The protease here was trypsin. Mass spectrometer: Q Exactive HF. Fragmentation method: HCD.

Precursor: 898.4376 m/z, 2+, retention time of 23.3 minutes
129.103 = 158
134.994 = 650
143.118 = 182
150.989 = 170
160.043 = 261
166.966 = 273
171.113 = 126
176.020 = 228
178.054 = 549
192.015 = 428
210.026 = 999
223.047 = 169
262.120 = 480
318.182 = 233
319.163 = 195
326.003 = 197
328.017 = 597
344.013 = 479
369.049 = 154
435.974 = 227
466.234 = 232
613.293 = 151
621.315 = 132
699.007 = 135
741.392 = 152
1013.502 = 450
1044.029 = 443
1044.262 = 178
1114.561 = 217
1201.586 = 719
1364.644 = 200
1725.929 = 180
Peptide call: GLFNYSTGSQKFFGDK
Posterior probability: 99%
Modifications: none; Molecular formula: C83H118N20O25; Monoisotopic mass: 1794.8577 Da; Backbone bonds with an ion: 10 of 15; Observed mass: 1794.861 Da
Ion assignments: 129.103 y1-H2O | 143.118 a2 | 171.113 b2 | 318.182 b3 | 319.163 y3 | 466.234 y4 | 613.293 y5 | 741.392 y6 | 1013.502 y9 | 1114.561 y10 | 1201.586 y11 | 1364.644 y12